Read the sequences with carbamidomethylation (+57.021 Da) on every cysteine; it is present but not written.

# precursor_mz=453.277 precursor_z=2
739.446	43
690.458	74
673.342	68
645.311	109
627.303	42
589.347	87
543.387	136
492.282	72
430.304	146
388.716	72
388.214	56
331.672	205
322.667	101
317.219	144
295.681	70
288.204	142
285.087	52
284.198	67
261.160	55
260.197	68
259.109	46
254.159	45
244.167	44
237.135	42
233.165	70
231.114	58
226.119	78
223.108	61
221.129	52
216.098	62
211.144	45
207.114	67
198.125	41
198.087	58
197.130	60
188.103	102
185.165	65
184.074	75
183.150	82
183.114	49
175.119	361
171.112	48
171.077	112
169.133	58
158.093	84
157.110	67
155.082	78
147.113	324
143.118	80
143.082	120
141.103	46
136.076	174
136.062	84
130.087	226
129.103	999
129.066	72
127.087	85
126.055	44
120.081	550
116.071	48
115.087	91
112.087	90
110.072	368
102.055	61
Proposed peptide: NTFLLGIK
Confidence: 0.99
Could also be: none
Mods: none; Elemental formula: C43H72N10O11; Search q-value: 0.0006
Peaks accounted for: {"147.113": "y1", "260.197": "y2", "317.219": "y3", "430.304": "y4", "543.387": "y5", "690.458": "y6", "216.098": "b2", "129.103": "y1-H2O", "130.087": "y1-NH3", "198.087": "b2-H2O", "188.103": "a2", "284.198": "int LLG", "120.081": "Imm-F"}

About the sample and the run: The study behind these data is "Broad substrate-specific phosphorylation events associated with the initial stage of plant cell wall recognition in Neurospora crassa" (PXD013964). The sample was obtained from Neurospora crassa. Recorded for this sample: strain: FGSC 2489; genotype: wild type; medium: Vogel's salts, pre-grown on 2% sucrose; treatment: glucomannodextrins; dose: 2 mM; time: 2 minute; extract: IMAC phosphopeptide enrichment. Digest: trypsin. Data were collected on Q Exactive.